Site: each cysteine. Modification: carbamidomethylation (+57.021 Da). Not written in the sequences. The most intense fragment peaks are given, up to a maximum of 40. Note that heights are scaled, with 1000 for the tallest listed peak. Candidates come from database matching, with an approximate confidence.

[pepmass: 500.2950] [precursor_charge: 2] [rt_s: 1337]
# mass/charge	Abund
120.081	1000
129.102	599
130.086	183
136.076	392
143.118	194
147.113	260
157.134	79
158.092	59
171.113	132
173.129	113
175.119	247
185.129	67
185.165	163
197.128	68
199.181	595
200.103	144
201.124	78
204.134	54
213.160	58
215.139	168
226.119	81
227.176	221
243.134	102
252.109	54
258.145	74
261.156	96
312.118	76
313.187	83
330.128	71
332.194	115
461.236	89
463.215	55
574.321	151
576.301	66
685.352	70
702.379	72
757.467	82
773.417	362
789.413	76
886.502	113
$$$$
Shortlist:
1) LLAQLEANK [99%]
Chemical formula: C44H78N12O14; Theoretical neutral mass: 998.5760 Da; Precursor mass error: -0.6 ppm; Matched intensity: 44%; Observed mass: 998.575 Da; Residues the ladder does not order: none
Peak annotations: 129.102 y(1)-H2O, 199.181 a(2), 773.417 y(7), 147.113 y(1), 227.176 b(2), 130.086 y(1)-NH3, 574.321 y(5), 332.194 y(3), 886.502 y(8), 261.156 y(2), 461.236 y(4), 313.187 int. LAQ, 702.379 y(6), 685.352 y(6)-NH3

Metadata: Cleavage enzyme: trypsin. The peptide ions were fragmented by HCD; the mass spectrometer was Q Exactive HF.